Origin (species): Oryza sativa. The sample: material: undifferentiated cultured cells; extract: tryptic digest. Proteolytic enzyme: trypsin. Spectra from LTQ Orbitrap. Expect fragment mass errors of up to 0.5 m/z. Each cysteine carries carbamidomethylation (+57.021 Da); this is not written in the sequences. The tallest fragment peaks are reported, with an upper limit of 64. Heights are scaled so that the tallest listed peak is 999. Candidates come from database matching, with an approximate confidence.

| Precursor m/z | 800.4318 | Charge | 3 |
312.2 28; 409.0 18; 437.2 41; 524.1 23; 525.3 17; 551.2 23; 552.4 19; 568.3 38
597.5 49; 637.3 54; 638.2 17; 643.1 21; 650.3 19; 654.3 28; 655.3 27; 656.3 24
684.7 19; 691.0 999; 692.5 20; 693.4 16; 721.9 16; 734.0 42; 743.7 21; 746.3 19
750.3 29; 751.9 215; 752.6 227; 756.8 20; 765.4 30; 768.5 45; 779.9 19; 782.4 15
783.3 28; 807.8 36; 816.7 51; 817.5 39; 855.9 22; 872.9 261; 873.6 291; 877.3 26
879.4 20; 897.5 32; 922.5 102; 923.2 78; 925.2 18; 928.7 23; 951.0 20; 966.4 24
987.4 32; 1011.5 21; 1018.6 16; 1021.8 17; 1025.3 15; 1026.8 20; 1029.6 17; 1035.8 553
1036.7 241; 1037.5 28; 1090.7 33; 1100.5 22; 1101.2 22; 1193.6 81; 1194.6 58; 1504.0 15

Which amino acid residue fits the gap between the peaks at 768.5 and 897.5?
A gap of 129.0 fits glutamate (E), residue mass 129.0.

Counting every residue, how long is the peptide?
The peptide is 21 residues long.

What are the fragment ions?
| m/z | ion |
|---|---|
| 597.5 | y10(2+) |
| 654.3 | y5 |
| 691.0 | y18(3+) |
| 734.0 | y19(3+) |
| 751.9 | y13(2+) |
| 765.4 | y6-H2O |
| 768.5 | b7 |
| 783.3 | y6 |
| 816.7 | y14(2+) |
| 872.9 | y15(2+) |
| 897.5 | b8 |
| 922.5 | y16(2+) |
| 1026.8 | y18-H2O(2+) |
| 1035.8 | y18(2+) |
| 1100.5 | y19(2+) |
| 1193.6 | y10 |
| 1194.6 | y10 M+1 |
| 1504.0 | b14 |

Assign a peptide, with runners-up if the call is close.
LSEPEVLEPLVPSILENLDHR (0.99)

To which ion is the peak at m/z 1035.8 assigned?
m/z 1035.8 represents y18(2+), namely the last 18 residues (PEVLEPLVPSILENLDHR), charge 2+.

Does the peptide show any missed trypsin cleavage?
None were missed.

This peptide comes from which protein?
Coatomer subunit beta-2 (Os01g0281400, Q0JNK5), residues 123 to 143.